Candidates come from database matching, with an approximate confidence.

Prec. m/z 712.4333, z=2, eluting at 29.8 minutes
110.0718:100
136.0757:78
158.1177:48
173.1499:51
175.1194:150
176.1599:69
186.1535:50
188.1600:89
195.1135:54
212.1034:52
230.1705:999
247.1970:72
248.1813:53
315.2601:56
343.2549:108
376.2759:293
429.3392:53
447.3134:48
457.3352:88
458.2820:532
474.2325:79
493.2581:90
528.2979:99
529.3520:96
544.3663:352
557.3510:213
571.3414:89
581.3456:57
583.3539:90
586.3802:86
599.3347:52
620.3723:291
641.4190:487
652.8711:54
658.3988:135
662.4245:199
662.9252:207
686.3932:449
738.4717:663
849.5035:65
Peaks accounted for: y1 +K[+229.1629] (376.28); y2 +A (447.31); y3 +P (544.37); y4 +P (641.42); y5 +P (738.47); b1 +[+229.1629]-K[+100.0160] (458.28); b2 +V (557.35); b3 +E (686.39); y6-H2O (849.50); a2 (529.35); a3 (658.40); internal PP (195.11); tag ion (230.17)
Proposed sequence: [+229.1629]-K[+100.0160]VEPPPAK[+229.1629]
Confidence: highly likely, 90%
Modifications: a TMT 6/10/11-plex tag on the N-terminus, succinylation on K1 and a TMT 6/10/11-plex tag on K8
Chemical formula: C60[13C]8H112N12[15N]2O18
Precursor mass error: +2.3 ppm
Intensity explained: 64%
Backbone bonds with an ion: 7 of 7
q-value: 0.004
Neutral mass: 1422.852 Da
Residues whose order the peaks leave open: none

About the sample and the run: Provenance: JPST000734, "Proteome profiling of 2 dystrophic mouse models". The sample is from Mus musculus. Conditions of this sample: strain: C57BL/6 background; material: tibialis anterior muscle; health: mixed: healthy and Duchenne muscular dystrophy models; time: 80 weeks of age; multiplexed genotypes: wild type, mdx, mdx52 (3 mice each); fraction: IEF fraction 56. Enzyme: trypsin. Acquisition: HCD on Q Exactive.